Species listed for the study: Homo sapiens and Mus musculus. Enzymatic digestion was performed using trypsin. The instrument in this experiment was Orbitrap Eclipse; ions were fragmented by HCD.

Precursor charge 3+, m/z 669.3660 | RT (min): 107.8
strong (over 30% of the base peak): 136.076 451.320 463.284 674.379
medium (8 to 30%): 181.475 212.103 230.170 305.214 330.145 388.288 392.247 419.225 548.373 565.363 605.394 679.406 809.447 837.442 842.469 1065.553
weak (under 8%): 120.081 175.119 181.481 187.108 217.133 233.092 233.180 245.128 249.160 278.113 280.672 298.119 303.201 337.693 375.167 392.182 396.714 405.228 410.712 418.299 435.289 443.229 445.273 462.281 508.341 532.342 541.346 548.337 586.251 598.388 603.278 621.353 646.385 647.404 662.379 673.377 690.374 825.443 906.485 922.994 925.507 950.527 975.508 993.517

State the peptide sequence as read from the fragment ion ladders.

With m/z 669.3660 and charge 3+, the precursor has a neutral mass of 2005.076 Da.

Starting from water plus a proton (19.018), the y series reads from the C-terminus:
y1 451.320: +432.302 = K(+304.21)
y2 565.363: +114.043 = N
y3 679.406: +114.043 = N
y4 842.469: +163.063 = Y
From the final y ion to the whole peptide (MH+): 1163.61 = a stretch of undetermined residues

b ladder from the N-terminus, baseline proton = 1.007:
b1 392.247: +391.240 = S with the terminal +304.21
b2 463.284: +71.037 = A
b4 674.379: +211.095 = possibly N + P
b5 837.442: +163.063 = Y
b6 950.527: +113.085 = L/I
b7 1065.553: +115.026 = D

From b 1065.553, y 842.469 and the neutral mass: 99.07 = V

Result: (tmtpro)-SA[211.095]YLDVYNNK(tmtpro), incomplete where a mass is shown. I and L are not distinguished.

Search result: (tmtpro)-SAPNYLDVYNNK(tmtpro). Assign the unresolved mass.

The gap of 211.095 is PN, calculated 211.096.
Whole peptide: calculated 2005.077 Da, measured 2005.076.

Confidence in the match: 0.99
Matched peaks: b4 = 674.379 | immonium Y = 136.076 | b2 = 463.284 | y1 = 451.320 | b5 = 837.442 | b7 = 1065.553 | tag ion = 305.214 | b1 = 392.247 | y2 = 565.363 | y3 = 679.406 | y4 = 842.469 | a5 = 809.447 | int PN = 212.103 | a4 = 646.385 | y3-NH3 = 662.379 | a2 = 435.289 | y4-NH3 = 825.443 | int YLD = 392.182 | b2-H2O = 445.273 | int PNYLD = 603.278 | int NY = 278.113 | b6 = 950.527 | y2-NH3 = 548.337 | int PNY = 375.167 | a3 = 532.342